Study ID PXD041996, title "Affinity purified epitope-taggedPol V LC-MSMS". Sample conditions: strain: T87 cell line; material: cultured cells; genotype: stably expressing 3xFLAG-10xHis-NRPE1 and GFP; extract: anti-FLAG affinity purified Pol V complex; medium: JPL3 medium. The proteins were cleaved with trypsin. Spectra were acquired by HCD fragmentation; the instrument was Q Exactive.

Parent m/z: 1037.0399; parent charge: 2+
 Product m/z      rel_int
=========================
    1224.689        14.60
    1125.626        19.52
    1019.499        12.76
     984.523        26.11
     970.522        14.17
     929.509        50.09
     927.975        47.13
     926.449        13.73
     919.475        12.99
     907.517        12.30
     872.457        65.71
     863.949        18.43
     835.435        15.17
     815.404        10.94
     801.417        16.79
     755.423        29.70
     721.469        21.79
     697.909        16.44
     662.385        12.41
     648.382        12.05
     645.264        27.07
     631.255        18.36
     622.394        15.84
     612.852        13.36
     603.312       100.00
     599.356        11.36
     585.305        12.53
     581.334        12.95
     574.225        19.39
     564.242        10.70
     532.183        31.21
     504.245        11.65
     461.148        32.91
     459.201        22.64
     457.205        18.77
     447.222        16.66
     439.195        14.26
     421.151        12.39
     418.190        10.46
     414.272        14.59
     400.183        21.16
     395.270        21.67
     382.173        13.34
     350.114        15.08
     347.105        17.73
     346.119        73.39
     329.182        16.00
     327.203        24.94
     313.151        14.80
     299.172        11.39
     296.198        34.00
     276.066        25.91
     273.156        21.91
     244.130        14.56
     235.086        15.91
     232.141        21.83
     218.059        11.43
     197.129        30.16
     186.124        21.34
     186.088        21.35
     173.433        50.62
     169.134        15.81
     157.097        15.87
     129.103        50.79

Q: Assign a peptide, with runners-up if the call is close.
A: VGSSSGKPTKPVVVADC(+57.02)GQLS 0.99

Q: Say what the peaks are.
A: 129.103 is a2, 157.097 is b2, 244.130 is b3, 273.156 is internal-SGK, 296.198 is internal-PVV, 299.172 is internal-GQL, 313.151 is b4-H2O, 327.203 is internal-KPT, 329.182 is y3-H2O, 346.119 is internal-C(+57.02)GQ, 347.105 is internal-ADC(+57.02), 400.183 is b5-H2O, 418.190 is b5, 457.205 is b6-H2O, 459.201 is internal-C(+57.02)GQL, 461.148 is internal-DC(+57.02)GQ, 564.242 is y5, 581.334 is internal-PVVVAD, 585.305 is b7-H2O, 603.312 is b7, 612.852 is b13++, 622.394 is internal-PTKPVV, 662.385 is b14++, 697.909 is b15++, 755.423 is b16++, 801.417 is b9, 835.435 is b17++, 863.949 is b18++, 919.475 is b19-NH3++, 927.975 is b19++, 929.509 is b10, 984.523 is b20++, 1125.626 is b12, 1224.689 is b13